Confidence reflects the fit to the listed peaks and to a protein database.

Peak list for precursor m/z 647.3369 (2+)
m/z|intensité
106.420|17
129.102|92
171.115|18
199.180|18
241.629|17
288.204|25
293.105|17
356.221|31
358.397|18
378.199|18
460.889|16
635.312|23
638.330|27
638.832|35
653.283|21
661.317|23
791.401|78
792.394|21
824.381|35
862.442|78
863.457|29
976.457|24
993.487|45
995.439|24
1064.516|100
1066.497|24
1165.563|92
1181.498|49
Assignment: KTAMAGVMSEIR
Reliability: 99%
Formula: C53H96N16O17S2; Monoisotopic mass: 1292.6581 Da; Precursor mass error: +0.9 ppm; Share of listed intensity explained: 52%; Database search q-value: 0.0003; Protein's organism: Eubacterium maltosivorans; Measured neutral mass: 1292.659 Da; Stretches of unproven order: G6-V7, M8-E10, I11-R12
What each peak is: y2 at 288.204 | y5 at 635.312 | y7 at 791.401 | y8 at 862.442 | y9 at 993.487 | y10 at 1064.516 | y11 at 1165.563 | y9-NH3 at 976.457 | precursor-H2O(2+) at 638.330 | precursor-H2O(2+) isotope at 638.832

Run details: Material from Eubacterium maltosivorans was analysed. Sample details: material: cells; medium: basal medium with 2.5 g/L peptone and 2.5 g/L yeast extract; treatment: carnitine; dose: 20 mM; time: late exponential phase. Protease: trypsin. The peptide ions were fragmented by HCD; the mass spectrometer was Orbitrap Exploris 480.